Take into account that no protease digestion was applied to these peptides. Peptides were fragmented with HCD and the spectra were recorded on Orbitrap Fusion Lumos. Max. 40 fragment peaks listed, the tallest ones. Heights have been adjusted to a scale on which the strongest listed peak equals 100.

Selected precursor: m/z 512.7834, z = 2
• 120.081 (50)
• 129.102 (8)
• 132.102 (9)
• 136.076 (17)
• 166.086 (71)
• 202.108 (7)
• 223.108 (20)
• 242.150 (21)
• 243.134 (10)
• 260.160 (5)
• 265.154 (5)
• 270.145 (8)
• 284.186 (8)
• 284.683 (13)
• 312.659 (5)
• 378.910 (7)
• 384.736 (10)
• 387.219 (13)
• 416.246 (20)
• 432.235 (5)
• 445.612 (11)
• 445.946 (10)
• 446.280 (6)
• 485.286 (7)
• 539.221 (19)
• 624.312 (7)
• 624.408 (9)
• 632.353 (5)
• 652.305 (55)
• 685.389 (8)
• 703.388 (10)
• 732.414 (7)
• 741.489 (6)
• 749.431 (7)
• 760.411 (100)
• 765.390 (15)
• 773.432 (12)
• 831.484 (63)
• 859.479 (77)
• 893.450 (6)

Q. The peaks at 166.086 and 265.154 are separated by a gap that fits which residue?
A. The peaks are 99.068 apart, matching valine (V) with residue mass 99.068.

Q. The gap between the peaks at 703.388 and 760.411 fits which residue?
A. Taking the difference yields 57.023, in agreement with glycine (G), residue mass 57.021.

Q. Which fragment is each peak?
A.
y1 +F: 166.086
y2 +V: 265.154
y7: 749.431
b3 +FQR: 432.235
b5 +IS: 632.353
b6 +A: 703.388
b7 +G: 760.411
b8 +V: 859.479
a7: 732.414
a8: 831.484
internal QRIS: 485.286
imm(F): 120.081

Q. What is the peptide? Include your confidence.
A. FQRISAGVF
Estimated confidence: high